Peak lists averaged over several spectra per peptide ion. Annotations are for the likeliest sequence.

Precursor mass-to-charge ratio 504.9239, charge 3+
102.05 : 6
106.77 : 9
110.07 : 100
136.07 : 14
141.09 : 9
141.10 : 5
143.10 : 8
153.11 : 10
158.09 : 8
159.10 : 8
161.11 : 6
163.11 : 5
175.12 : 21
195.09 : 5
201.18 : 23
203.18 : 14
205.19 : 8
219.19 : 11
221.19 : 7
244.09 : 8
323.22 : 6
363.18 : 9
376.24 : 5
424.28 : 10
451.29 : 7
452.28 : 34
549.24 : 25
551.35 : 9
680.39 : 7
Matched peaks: 102.05 = immonium E | 110.07 = immonium H | 158.09 = y1-NH3 | 175.12 = y1 | 195.09 = int HG | 244.09 = int GEG | 363.18 = y3 | 424.28 = a1 | 452.28 = b1 | 549.24 = y5 | 551.35 = b2 | 680.39 = b3
Sequence: (+304.21)-FVEFHGEGMR
Estimated probability: 99%
Also possible: none in contention
Explained intensity: 61%; Organism: Arabidopsis thaliana; Stretches of unproven order: F4-H5, G6-E7, G8-M9

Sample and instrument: Sampled organism(s): Arabidopsis thaliana. Precursors were fragmented using HCD.